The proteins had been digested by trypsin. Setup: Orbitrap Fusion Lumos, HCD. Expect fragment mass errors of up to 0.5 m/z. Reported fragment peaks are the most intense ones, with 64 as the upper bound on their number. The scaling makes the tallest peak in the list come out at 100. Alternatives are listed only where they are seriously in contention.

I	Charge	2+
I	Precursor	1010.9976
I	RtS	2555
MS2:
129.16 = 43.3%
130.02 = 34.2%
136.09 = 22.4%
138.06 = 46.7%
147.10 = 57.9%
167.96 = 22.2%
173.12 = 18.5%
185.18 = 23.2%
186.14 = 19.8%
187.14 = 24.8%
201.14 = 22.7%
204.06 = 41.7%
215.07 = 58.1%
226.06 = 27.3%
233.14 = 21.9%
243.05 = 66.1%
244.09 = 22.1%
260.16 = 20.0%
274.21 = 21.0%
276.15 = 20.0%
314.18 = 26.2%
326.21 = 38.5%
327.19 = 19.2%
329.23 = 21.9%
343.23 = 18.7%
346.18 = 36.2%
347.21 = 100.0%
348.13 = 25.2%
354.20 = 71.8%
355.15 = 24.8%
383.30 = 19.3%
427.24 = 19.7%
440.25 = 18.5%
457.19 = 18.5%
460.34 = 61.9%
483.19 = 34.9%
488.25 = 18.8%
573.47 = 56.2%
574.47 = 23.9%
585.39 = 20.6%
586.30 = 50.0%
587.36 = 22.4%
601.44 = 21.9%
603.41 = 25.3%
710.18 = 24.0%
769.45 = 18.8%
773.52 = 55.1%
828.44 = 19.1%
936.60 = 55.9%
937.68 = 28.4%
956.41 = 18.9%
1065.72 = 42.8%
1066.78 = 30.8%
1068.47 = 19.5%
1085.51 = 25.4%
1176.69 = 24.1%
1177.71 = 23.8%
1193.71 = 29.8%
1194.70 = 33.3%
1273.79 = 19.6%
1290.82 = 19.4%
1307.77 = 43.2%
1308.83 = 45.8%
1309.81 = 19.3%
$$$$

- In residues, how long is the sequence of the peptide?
  The peptide has 17 residues.

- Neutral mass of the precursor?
  2019.981 Da [(m/z − 1.00728) × 2].

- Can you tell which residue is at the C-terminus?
  Lysine [K].

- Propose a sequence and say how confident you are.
  #1 [Gln->pyro-Glu]-QEIECQNQEYSLLLSIK (99%)

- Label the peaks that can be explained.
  [(147.10, "y1"), (260.16, "y2"), (347.21, "y3"), (460.34, "y4"), (573.47, "y5"), (773.52, "y7"), (936.60, "y8"), (1065.72, "y9"), (1193.71, "y10"), (1307.77, "y11"), (354.20, "b3"), (483.19, "b4"), (586.30, "b5"), (828.44, "b7"), (956.41, "b8"), (1085.51, "b9"), (129.16, "y1-H2O"), (329.23, "y3-H2O"), (1176.69, "y10-NH3"), (1068.47, "b9-NH3"), (326.21, "a3"), (136.09, "Y immonium"), (355.15, "b3 isotope"), (574.47, "y5 isotope"), (587.36, "b5 isotope"), (937.68, "y8 isotope"), (1066.78, "y9 isotope")]

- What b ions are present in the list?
  b3, b4, b5, b7, b8 and b9.

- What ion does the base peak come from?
  It is y3 at m/z 347.21: the last 3 residues (SIK), charge 1+.